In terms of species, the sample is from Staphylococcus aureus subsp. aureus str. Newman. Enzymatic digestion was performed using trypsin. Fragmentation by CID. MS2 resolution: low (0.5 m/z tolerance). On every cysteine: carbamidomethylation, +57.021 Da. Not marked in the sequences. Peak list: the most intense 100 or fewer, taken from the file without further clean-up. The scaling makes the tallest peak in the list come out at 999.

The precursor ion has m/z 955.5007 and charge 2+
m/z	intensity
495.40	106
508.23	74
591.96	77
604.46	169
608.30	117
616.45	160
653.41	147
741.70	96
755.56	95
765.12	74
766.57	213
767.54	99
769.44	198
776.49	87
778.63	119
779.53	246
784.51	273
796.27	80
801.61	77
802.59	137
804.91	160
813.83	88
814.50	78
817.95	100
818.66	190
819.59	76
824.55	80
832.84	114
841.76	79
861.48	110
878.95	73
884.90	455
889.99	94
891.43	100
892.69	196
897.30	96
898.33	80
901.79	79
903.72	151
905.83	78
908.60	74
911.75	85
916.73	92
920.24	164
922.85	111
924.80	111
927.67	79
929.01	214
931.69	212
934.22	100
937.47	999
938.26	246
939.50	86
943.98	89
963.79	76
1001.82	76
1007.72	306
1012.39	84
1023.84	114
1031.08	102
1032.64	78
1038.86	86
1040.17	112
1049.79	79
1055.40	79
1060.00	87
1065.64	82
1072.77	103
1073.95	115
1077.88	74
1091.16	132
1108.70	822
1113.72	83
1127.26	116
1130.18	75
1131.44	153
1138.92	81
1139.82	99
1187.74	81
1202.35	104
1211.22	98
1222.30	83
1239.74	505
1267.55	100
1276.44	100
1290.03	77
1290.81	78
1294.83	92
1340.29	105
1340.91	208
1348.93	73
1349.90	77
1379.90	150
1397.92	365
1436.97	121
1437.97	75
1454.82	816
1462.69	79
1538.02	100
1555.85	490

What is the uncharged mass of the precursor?
1908.987 Da, calculated as (m/z − 1.00728) × 2.

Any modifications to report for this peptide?
The answer is no.

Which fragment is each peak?
y5 = 616.45 | y6 +Y = 779.53 | y7 +L = 892.69 | y8 +D = 1007.72 | y9 +T = 1108.70 | y10 +M = 1239.74 | y11 +T = 1340.91 | y12 +G = 1397.92 | y13 +G = 1454.82 | y14 +T = 1555.85 | y14++ = 778.63 | b9 = 802.59 | b13 = 1294.83 | b6-H2O = 495.40 | b8-H2O = 653.41 | b9-H2O = 784.51 | b12-H2O = 1113.72

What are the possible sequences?
LGLATGGTMTDLYEQLVK
Assignment confidence: 0.99

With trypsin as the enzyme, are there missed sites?
None.

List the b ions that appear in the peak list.
b9 and b13.

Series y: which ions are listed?
y5, y6, y7, y8, y9, y10, y11, y12, y13 and y14.